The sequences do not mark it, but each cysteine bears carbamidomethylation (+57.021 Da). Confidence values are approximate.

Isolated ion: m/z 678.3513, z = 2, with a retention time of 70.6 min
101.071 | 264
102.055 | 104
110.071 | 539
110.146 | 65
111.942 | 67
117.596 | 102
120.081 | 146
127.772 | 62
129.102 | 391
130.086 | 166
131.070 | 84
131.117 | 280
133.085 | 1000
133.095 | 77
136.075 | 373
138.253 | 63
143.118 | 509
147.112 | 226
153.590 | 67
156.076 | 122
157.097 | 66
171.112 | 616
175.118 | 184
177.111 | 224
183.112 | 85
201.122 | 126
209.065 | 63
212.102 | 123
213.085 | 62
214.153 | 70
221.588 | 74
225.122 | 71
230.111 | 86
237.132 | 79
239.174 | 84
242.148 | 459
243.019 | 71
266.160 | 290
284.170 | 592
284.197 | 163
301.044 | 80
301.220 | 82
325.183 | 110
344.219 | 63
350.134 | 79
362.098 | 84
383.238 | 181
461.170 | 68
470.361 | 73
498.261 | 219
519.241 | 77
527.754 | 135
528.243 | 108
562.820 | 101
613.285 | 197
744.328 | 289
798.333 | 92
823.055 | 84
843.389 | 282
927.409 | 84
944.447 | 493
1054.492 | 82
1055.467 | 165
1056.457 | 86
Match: GLLQTVMDDVHK (99%)
Modifications: none
Elemental formula: C58H98N16O19S
Bond coverage: 10 of 11
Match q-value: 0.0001
From protein: Putative Peptidase S49, signal peptide peptidase SppA (NITMOv2_0360, A0A0K2G741)
Neutral mass: 1354.688 Da
Residues the ladder does not order: G1-L2
Annotated peaks:
147.112,y1
284.170,y2
383.238,y3
498.261,y4
613.285,y5
744.328,y6
843.389,y7
944.447,y8
171.112,b2
284.197,b3
129.102,y1-18
130.086,y1-17
266.160,y2-18
927.409,y8-17
1054.492,y9-18
1055.467,y9-17
527.754,y9-18^2+
528.243,y9-17^2+
143.118,a2
183.112,TV-18 internal
201.122,TV internal
212.102,QT-18 internal
214.153,LQ-28 internal
230.111,QT internal
237.132,VH internal
242.148,LQ internal
362.098,MDD internal
461.170,VMDD internal
101.071,immonium Q
110.071,immonium H

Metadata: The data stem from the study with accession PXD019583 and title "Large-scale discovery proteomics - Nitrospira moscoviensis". The sample comes from Nitrospira moscoviensis. Protease used: trypsin. Run on Q Exactive.